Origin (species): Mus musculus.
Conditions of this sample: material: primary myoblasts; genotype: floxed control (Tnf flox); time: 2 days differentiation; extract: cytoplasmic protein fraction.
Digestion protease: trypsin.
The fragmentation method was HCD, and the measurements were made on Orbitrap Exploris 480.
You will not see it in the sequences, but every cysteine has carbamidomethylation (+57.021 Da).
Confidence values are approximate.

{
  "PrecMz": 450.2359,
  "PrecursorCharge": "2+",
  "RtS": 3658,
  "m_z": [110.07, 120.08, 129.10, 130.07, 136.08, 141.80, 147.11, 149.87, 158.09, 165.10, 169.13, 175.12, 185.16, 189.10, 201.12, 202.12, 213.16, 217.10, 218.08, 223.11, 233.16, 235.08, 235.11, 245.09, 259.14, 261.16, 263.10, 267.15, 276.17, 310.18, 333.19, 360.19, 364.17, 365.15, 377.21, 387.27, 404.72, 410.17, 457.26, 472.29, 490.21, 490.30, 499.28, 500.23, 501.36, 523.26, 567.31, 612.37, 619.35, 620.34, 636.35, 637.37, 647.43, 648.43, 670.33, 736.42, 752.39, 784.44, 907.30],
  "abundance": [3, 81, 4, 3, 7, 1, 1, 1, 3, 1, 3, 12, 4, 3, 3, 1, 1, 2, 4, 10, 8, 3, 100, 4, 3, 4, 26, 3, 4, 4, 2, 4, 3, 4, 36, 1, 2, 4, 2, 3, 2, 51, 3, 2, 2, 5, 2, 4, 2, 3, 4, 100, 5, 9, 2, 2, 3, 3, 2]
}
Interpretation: N(+0.98)FFLTTR - 0.99
Modified residues: deamidation on N1
Theoretical neutral mass: 898.4549 Da
Error: +2.6 ppm
Share of listed intensity explained: 79%
Bonds covered: 6 of 6
Observed mass: 898.457 Da
Annotated peaks: 175.12 y1 | 276.17 y2 | 377.21 y3 | 490.30 y4 | 637.37 y5 | 784.44 y6 | 263.10 b2 | 410.17 b3 | 523.26 b4 | 158.09 y1-NH3 | 259.14 y2-NH3 | 360.19 y3-NH3 | 472.29 y4-H2O | 620.34 y5-NH3 | 310.18 y5-H2O 2+ | 245.09 b2-H2O | 235.11 a2 | 233.16 internal FL-CO | 261.16 internal FL | 120.08 imm F